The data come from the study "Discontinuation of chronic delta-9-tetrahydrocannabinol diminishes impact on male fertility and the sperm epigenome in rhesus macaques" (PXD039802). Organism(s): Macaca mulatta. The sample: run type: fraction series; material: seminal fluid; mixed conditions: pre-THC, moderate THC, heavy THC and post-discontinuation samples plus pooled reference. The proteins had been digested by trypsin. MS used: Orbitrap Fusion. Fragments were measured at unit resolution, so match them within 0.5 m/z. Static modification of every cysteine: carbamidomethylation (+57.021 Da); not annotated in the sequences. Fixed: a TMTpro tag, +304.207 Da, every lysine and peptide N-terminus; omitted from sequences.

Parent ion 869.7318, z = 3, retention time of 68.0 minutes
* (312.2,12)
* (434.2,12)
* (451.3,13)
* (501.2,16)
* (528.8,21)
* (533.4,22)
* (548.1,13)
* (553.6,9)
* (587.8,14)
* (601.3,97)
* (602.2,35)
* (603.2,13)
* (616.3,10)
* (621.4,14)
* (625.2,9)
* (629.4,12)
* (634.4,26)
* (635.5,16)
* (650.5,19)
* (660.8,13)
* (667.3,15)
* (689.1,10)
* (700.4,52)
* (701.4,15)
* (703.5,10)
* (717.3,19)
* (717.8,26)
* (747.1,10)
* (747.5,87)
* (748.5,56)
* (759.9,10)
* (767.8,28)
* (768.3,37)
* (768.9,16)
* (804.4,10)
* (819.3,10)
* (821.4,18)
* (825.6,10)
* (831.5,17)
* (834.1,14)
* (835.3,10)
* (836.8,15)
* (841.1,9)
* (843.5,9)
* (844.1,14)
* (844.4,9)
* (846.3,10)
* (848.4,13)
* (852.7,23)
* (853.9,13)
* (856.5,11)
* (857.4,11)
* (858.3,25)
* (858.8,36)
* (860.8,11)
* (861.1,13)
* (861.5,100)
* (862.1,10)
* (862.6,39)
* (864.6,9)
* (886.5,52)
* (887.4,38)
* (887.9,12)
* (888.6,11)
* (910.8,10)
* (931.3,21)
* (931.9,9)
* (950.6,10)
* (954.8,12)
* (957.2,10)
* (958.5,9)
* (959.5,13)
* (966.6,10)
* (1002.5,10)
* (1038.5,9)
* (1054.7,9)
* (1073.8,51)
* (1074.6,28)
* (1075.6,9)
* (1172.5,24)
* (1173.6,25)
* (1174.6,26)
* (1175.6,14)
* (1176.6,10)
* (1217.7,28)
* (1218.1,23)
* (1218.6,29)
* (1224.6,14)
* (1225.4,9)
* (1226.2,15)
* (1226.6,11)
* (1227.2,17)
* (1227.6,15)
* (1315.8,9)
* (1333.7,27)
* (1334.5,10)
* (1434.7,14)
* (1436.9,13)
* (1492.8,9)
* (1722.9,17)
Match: EVTINPDTTCGNDWVCEHR 0.99
Calculated mass: 2606.1814 Da; Precursor error: -3.0 ppm; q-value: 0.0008
Fragment annotation:
312.2: y2
434.2: b1
501.2: y7^2
533.4: b2
601.3: y4
602.2: y4 isotope
629.4: b9-H2O^2
634.4: b3
700.4: y5
701.4: y5 isotope
717.3: y11^2
747.1: b11^2
747.5: b4
768.3: y12^2
825.6: y13^2
843.5: b5-H2O
861.5: b5 or b13^2
886.5: y6
1073.8: b7
1074.6: b7 isotope
1172.5: y9
1492.8: b11